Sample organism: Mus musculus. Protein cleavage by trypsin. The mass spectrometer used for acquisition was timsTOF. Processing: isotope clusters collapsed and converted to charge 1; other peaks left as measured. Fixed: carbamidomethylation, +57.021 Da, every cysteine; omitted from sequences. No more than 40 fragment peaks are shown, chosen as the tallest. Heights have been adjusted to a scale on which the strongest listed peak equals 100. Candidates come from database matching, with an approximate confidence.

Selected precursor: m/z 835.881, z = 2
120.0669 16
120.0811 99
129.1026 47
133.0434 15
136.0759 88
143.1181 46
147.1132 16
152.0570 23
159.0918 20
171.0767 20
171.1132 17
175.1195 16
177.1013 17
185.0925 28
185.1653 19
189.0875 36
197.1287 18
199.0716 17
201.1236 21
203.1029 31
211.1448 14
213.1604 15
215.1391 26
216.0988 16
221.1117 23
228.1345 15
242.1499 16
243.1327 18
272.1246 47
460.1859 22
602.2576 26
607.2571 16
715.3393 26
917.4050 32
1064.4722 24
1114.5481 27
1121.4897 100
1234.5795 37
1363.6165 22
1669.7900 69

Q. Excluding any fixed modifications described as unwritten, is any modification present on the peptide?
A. None to report.

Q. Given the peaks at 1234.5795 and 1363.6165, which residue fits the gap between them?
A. Here the gap is 129.0370, a match for glutamate (E) with its residue mass of 129.0426.

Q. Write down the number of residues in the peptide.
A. Its length is 15 residues.

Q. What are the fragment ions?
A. 120.07 is y1 | 221.11 is y2 | 602.26 is b5 | 715.34 is b6 | 917.41 is b8 | 1064.47 is b9 | 1121.49 is b10 | 1234.58 is b11 | 1363.62 is b12 | 203.10 is y2-H2O | 120.08 is imm(F)

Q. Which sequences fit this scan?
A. TFSHELSDFGLESTT
Estimated confidence: high